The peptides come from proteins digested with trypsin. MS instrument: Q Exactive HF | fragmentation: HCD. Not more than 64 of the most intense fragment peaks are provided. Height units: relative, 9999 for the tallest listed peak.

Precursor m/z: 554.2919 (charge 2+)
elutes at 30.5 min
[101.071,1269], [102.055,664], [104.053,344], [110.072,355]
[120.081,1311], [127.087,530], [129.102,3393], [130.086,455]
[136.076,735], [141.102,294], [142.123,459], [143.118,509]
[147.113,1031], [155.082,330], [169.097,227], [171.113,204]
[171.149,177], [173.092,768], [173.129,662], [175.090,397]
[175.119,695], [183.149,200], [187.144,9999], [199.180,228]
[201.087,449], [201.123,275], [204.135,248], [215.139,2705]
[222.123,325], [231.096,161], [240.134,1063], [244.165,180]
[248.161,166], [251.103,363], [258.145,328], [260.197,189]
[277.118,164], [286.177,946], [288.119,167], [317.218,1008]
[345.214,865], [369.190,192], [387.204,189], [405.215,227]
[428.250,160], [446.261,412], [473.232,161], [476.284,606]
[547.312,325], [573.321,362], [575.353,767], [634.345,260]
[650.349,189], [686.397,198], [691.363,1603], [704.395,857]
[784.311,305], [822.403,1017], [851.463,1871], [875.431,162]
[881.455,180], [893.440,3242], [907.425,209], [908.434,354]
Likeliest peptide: TIAMGSTEGLK [secure, 99%]
Modified residues: none
Chemical formula: C46H82N12O17S
Precursor error: +4.6 ppm
Bonds covered: 9 of 10
Annotated peaks: 102.055 -> Imm-E, 104.053 -> Imm-M, 129.102 -> y1-H2O, 130.086 -> y1-NH3, 143.118 -> internal-GL-CO, 147.113 -> y1, 171.113 -> internal-GL, 187.144 -> a2, 215.139 -> b2, 231.096 -> internal-TE, 260.197 -> y2, 286.177 -> b3, 288.119 -> internal-TEG, 317.218 -> y3, 428.250 -> y4-H2O, 446.261 -> y4, 547.312 -> y5, 634.345 -> y6, 691.363 -> y7, 822.403 -> y8, 875.431 -> y9-H2O, 893.440 -> y9